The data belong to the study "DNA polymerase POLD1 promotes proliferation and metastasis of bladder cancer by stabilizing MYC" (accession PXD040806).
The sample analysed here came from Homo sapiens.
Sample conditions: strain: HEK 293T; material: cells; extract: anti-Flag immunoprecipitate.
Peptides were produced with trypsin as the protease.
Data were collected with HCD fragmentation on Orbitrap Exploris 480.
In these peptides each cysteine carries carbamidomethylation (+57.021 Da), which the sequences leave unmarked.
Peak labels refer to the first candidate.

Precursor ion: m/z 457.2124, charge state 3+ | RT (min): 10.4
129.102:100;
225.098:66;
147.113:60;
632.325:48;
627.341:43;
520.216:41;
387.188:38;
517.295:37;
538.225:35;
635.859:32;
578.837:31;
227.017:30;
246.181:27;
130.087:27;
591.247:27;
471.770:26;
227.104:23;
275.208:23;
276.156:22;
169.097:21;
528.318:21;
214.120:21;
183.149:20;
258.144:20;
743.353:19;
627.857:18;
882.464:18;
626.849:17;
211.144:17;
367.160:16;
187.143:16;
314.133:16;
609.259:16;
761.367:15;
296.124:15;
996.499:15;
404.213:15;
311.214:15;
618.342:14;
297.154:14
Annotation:
129.10 y1-H2O
130.09 y1-NH3
147.11 y1
225.10 b2
227.10 int(PE)
258.14 y2-H2O
276.16 y2
296.12 int(PES-H2O)
314.13 int(PES)
387.19 y3-NH3
404.21 y3
517.30 y4
520.22 b5-H2O
538.23 b5
591.25 b6-H2O
609.26 b6
632.33 y5
743.35 y6-H2O
761.37 y6
Putative peptide: SHPESAEDLQEK
Estimated probability: 0.99
Alternative assignments: none
Modified residues: none | Calculated mass: 1368.6157 Da | Mass error: -0.3 ppm | Explained intensity: 58% | Backbone bonds with an ion: 8 of 11 | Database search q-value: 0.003 | Species: Homo sapiens | Termini: one end was not made by the enzyme